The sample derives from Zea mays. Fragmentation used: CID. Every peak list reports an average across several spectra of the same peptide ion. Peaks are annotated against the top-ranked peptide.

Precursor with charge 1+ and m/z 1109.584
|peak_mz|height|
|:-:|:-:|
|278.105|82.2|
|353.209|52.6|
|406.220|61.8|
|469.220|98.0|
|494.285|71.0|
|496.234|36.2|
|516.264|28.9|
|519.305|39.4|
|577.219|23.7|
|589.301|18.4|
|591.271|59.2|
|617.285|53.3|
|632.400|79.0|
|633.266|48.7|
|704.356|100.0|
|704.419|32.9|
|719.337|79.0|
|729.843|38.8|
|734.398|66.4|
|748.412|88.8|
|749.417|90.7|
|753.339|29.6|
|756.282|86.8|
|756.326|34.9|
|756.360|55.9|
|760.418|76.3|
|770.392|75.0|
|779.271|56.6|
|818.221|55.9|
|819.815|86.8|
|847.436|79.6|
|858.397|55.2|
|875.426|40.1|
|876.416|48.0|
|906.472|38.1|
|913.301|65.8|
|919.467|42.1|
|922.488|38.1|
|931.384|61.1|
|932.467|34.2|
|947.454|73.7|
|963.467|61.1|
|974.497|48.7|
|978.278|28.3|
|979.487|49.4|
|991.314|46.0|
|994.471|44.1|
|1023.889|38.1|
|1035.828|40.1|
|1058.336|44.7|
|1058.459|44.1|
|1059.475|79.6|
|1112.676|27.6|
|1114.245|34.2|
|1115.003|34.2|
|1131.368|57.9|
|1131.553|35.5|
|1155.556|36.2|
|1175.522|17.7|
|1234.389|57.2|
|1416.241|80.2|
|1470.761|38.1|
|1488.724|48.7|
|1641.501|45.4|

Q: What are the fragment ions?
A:
b2	278.11
y4	406.22
y5	519.31
b5	591.27
y6	632.40
b6	704.36
b8-NH3	875.43
b9	963.47

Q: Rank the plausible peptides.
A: {"YNEAILSTAK": 0.99}

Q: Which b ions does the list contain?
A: b2, b5, b6 and b9.

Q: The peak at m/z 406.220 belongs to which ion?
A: The ion at m/z 406.220 is y4, corresponding to the last 4 residues (STAK), charge 1+.

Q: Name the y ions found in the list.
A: y4, y5 and y6.